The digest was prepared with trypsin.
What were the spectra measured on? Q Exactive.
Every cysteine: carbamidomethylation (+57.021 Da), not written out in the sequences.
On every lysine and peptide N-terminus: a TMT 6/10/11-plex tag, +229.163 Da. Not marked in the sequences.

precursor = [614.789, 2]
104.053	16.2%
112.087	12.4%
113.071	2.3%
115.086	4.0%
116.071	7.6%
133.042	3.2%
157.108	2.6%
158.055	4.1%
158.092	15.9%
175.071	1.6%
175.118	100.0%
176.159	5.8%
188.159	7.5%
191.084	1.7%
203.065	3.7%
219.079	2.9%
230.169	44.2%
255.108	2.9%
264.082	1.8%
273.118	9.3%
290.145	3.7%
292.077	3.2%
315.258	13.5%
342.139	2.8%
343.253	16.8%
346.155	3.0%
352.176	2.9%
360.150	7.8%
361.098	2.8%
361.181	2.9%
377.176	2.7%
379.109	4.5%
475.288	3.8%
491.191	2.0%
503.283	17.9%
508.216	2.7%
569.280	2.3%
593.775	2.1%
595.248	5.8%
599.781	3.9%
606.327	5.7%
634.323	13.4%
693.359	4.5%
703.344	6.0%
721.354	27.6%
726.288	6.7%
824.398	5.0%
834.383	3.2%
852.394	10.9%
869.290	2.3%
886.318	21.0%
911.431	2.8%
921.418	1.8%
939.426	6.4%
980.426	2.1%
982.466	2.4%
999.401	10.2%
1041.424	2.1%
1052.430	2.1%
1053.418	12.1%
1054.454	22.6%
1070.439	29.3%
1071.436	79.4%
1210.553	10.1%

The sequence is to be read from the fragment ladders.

The 2+ precursor at m/z 614.789 corresponds to a neutral mass of 1227.563 Da.

From the C-terminus, the y series, with water plus one proton (19.018) as its origin:
y1 175.118: +156.100 = R
y2 290.145: +115.027 = D
y3 377.176: +87.031 = S
y4 508.216: +131.040 = M
y5 595.248: +87.032 = S
y6 726.288: +131.040 = M
y7 886.318: +160.030 = C(+57.02)
Intact peptide (MH+) less the final y ion: 342.25 = L/I with the terminal +229.16

With a proton (1.007) as the starting point, the b ladder from the N-terminus reads:
b1 343.253: +342.246 = L/I with the terminal +229.16
b2 503.283: +160.030 = C(+57.02)
b3 634.323: +131.040 = M
b4 721.354: +87.031 = S
b5 852.394: +131.040 = M
b6 939.426: +87.032 = S
b7 1054.454: +115.028 = D
From the final b ion to the full peptide (MH+, water subtracted): 156.11 = R

With a calculated mass of 1227.561 Da, LCMSMSDR is the matched peptide. Telling L from I takes more than these masses.

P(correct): 0.99
Peak assignments: y1 at 175.118; tag ion at 230.169; b4 at 721.354; b7 at 1054.454; y7 at 886.318; b2 at 503.283; b1 at 343.253; imm. M at 104.053; y1-NH3 at 158.092; a1 at 315.258; b3 at 634.323; imm. R-NH3 at 112.087; b5 at 852.394; y2-NH3 at 273.118; y3-NH3 at 360.150; y6 at 726.288; b6 at 939.426; b4-H2O at 703.344; y5 at 595.248; a3 at 606.327; a5 at 824.398; internal CMS at 379.109; a4 at 693.359; a2 at 475.288; internal SD at 203.065; y2 at 290.145; internal CM at 292.077; b5-H2O at 834.383; imm. C(cam) at 133.042; internal MS at 219.079; a6 at 911.431; internal CMS-H2O at 361.098; y4 at 508.216; y3 at 377.176; y1-H2O at 157.108; y7-NH3 at 869.290; y4-NH3 at 491.191; b6-H2O at 921.418; internal CM-CO at 264.082; internal MS-CO at 191.084; internal SD-CO at 175.071